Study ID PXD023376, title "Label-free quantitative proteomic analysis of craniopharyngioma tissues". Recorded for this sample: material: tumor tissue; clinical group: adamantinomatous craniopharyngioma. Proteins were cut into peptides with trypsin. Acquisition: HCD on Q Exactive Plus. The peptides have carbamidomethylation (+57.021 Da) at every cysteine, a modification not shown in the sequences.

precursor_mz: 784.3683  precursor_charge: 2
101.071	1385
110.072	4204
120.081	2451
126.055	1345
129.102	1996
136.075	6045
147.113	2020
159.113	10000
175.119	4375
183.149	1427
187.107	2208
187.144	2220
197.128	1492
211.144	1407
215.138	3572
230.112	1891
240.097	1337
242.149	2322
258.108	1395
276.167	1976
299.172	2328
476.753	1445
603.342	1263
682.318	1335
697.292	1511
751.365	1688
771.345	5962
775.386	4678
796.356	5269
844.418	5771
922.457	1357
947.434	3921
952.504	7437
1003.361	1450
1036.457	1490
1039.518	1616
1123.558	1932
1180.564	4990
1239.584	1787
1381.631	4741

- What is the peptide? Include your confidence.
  {"SVGGSGGGSFGDN[Deamidated]LVTR": 0.95}

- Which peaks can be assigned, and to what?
  120.081 is immonium F, 159.113 is a2, 175.119 is y1, 187.107 is b2, 276.167 is y2, 603.342 is y5, 682.318 is y15-H2O++, 775.386 is y7, 922.457 is y8, 1123.558 is y11, 1180.564 is y12, 1381.631 is y15

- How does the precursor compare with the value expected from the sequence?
  The theoretical m/z is 784.3710, which gives an error of -3.4 ppm.

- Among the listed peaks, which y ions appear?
  y1, y2, y5, y7, y8, y11, y12 and y15.

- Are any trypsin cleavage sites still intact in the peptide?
  There are none.